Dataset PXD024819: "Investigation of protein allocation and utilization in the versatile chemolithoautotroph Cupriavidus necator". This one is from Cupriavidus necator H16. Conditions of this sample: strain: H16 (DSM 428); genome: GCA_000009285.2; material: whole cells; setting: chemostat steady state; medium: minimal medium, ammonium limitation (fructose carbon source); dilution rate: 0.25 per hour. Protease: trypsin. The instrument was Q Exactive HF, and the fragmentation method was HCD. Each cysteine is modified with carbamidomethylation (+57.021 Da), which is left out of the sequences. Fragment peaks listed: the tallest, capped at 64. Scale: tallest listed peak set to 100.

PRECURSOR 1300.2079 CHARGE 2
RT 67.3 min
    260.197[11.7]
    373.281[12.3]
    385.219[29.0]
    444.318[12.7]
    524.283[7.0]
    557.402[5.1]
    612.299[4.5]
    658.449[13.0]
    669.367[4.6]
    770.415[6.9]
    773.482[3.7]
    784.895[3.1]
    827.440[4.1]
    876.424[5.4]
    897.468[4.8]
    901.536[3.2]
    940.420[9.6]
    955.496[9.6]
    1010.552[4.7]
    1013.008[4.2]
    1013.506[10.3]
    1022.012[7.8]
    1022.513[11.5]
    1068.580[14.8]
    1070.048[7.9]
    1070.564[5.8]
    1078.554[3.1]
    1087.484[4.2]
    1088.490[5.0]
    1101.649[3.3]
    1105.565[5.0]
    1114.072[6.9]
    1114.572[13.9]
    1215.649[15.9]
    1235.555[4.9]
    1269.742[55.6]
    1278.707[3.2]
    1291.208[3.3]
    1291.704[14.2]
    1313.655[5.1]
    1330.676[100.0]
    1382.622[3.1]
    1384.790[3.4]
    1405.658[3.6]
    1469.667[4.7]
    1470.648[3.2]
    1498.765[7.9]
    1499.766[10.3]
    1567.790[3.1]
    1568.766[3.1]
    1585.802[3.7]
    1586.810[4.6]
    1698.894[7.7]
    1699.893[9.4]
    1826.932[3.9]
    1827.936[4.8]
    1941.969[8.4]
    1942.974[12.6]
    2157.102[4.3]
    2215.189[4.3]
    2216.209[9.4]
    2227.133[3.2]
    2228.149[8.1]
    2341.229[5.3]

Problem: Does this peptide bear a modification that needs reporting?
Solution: None to report.

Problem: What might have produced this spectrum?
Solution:
1) RIDGNLTGGAIFDPASLQDTLALLK (very high, 99%)

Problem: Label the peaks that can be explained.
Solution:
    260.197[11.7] y2
    373.281[12.3] y3
    385.219[29.0] b3
    444.318[12.7] y4
    524.283[7.0] ?
    557.402[5.1] y5
    612.299[4.5] internal PASLQD
    658.449[13.0] y6
    669.367[4.6] b6
    770.415[6.9] b7
    773.482[3.7] y7
    784.895[3.1] b16-NH3²⁺
    827.440[4.1] b8
    876.424[5.4] ?
    897.468[4.8] ?
    901.536[3.2] y8
    940.420[9.6] ?
    955.496[9.6] b10
    1010.552[4.7] ?
    1013.008[4.2] b20-H2O²⁺
    1013.506[10.3] b20-NH3²⁺
    1022.012[7.8] b20²⁺
    1022.513[11.5] b20²⁺ iso1
    1068.580[14.8] b11
    1070.048[7.9] b21-NH3²⁺
    1070.564[5.8] ?
    1078.554[3.1] b21²⁺
    1087.484[4.2] ?
    1088.490[5.0] ?
    1101.649[3.3] y10
    1105.565[5.0] b22-NH3²⁺
    1114.072[6.9] b22²⁺
    1114.572[13.9] b22²⁺ iso1
    1215.649[15.9] b12
    1235.555[4.9] ?
    1269.742[55.6] y12
    1278.707[3.2] ?
    1291.208[3.3] prec-H2O²⁺
    1291.704[14.2] prec-NH3²⁺
    1313.655[5.1] b13-NH3
    1330.676[100.0] b13
    1382.622[3.1] ?
    1384.790[3.4] ?
    1405.658[3.6] ?
    1469.667[4.7] ?
    1470.648[3.2] ?
    1498.765[7.9] b15
    1499.766[10.3] b15 iso1
    1567.790[3.1] b16-H2O
    1568.766[3.1] b16-NH3
    1585.802[3.7] b16
    1586.810[4.6] b16 iso1
    1698.894[7.7] b17
    1699.893[9.4] b17 iso1
    1826.932[3.9] b18
    1827.936[4.8] b18 iso1
    1941.969[8.4] b19
    1942.974[12.6] b19 iso1
    2157.102[4.3] ?
    2215.189[4.3] y22
    2216.209[9.4] y22 iso1
    2227.133[3.2] b22
    2228.149[8.1] b22 iso1
    2341.229[5.3] ?

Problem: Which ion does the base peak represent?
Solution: The ion b13 accounts for m/z 1330.676: the first 13 residues (RIDGNLTGGAIFD), charge 1+.

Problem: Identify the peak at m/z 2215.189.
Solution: The peak at m/z 2215.189 comes from y22, that is, the last 22 residues (GNLTGGAIFDPASLQDTLALLK), charge 1+.

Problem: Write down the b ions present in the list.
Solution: b3, b6, b7, b8, b10, b11, b12, b13, b15, b16, b17, b18, b19, b20, b21 and b22.

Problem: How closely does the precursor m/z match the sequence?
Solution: Referenced to the computed m/z of 1300.2081, the error is -0.2 ppm.